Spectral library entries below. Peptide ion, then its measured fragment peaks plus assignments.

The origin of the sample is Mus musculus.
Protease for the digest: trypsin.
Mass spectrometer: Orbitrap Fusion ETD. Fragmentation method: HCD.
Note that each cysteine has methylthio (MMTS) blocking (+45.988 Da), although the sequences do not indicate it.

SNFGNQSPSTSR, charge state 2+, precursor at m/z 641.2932
120.074 2
120.080 23 Imm-F
128.072 3
129.102 13
130.086 6
136.710 2
138.868 3
143.428 2
147.113 7
157.060 9
159.075 5
159.112 8
169.096 5
170.337 3
171.075 5
173.569 15
173.588 11
174.088 4 a2
175.118 18 y1
185.056 8 b2-NH3
187.107 10
191.253 3
199.070 3
201.755 3
202.081 60 b2
205.097 5 int FG
226.120 5
248.161 5
255.147 7
262.150 6 y2
267.110 4
272.127 3
284.123 8
285.134 6
302.134 8
304.129 6
312.167 10
316.129 4
319.137 5 int NFG
332.123 9 b3-NH3
346.652 3
347.134 4
349.151 9 b3
352.160 6
363.198 6 y3
379.141 4
421.195 6
450.229 12 y4
458.166 10
464.233 4
475.290 5
480.253 7
492.223 5
507.251 3
508.226 4
512.269 7
513.262 5
530.260 6 y5-NH3
547.284 100 y5
570.278 4
574.276 4
593.257 5
606.304 5
613.306 4
614.225 5
615.261 6
623.314 17
624.309 24
624.761 4
631.246 5 b6-NH3
632.783 5 prec-NH3++
633.294 5
634.315 78 y6
644.302 4
726.344 5
736.370 5
743.402 11
744.363 10 y7-H2O
745.353 13 y7-NH3
762.373 41 y7
767.403 5
807.402 24
844.451 11
859.390 8 y8-NH3
876.418 30 y8
908.446 18
916.413 15 y9-NH3
933.440 100 y9
944.385 4
979.487 8
1030.510 8
1063.488 5 y10-NH3
1080.503 33 y10
1094.511 9
1095.532 4
1181.544 8
1205.519 9
Estimated probability: 99%

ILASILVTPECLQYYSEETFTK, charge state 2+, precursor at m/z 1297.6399
120.081 14 Imm-F
130.087 9 y1-NH3
136.076 17 Imm-Y
138.054 9
173.568 79
173.587 100
190.260 11
199.181 14 a2
201.123 12
213.161 9
227.175 27 b2
242.149 15
254.150 23 int LAS-H2O
258.109 13
272.162 13 int LAS
272.809 10
274.044 12
296.196 22 int SIL-H2O
298.211 16 b3
314.209 14 int SIL
339.241 15
367.233 45 b4-H2O
385.245 39 b4
395.269 13
399.239 17
409.281 28
411.295 10
466.304 15
470.336 26 a5
475.172 10
480.320 27 b5-H2O
484.318 18
498.331 41 b5
534.252 14
593.406 20 b6-H2O
597.402 17
611.418 12 b6
639.186 23
658.357 21
680.432 12
691.374 15
754.357 16 y6
780.314 12
819.402 22
841.397 33 y7
860.937 29
861.424 13
879.439 12
932.475 14
933.494 21
936.301 45
991.516 15
1004.465 30 y8
1167.536 16 y9
1168.540 22 y9 isotope
1280.645 19
1289.690 18
1326.698 16
1665.798 16
1783.758 68 y14
1884.808 23 y15
1885.803 37 y15 isotope
1983.871 19 y16
1984.927 19
1997.664 13
Estimated probability: 99%

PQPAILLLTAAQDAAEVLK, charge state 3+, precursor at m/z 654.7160
120.080 21
129.102 14 y1-H2O
130.086 10 y1-NH3
136.075 12
143.081 8
145.097 9
147.112 22 y1
157.133 27
169.097 15
173.092 15
173.128 14
173.578 55
175.119 12
185.128 39
187.107 7
197.128 22
198.124 11 a2
199.181 8
200.102 7
201.087 9
201.123 14
215.139 10
226.119 55 b2
227.175 13
229.118 12
260.196 17 y2
282.181 25 int PAI
298.213 9 int AIL
300.156 16 int AEV
310.213 17
310.692 8
315.129 8 int AQD
339.201 7
359.266 12 y3
367.234 10
369.141 9
387.152 11 int DAAE
394.209 19 b4
395.266 36 int PAIL
413.239 22 int AEVL
423.224 11
423.777 10
428.235 8 y8-H2O++
465.295 32
474.302 7
480.356 7
486.222 13
488.310 12 y4
498.186 9
500.818 7
507.293 48 b5
508.283 7
508.351 24 int PAILL
540.278 25
559.345 15 y5
592.384 11 a6
593.328 8
615.272 8
620.378 100 b6
630.384 29 y6
686.305 12
703.394 7
705.467 9 a7
714.336 11
724.373 10
733.463 94 b7
745.411 53 y7
763.415 9
782.406 55
785.375 16
837.436 10
846.547 19 b8
855.458 7 y8-H2O
856.447 29 y8-NH3
857.438 14
873.471 41 y8
875.489 8
895.487 28
896.493 36
908.461 12
929.581 10 b9-H2O
938.499 10
944.507 61 y9
975.492 8
982.464 7
1007.538 7
1010.517 43
1011.520 53
1015.545 31 y10
1047.557 7
1064.548 10
1065.553 10
1110.588 15
1116.594 32 y11
1123.601 25
1124.608 41
1125.595 11
1194.648 10
1195.639 15
1229.685 8 y12
Estimated probability: 99%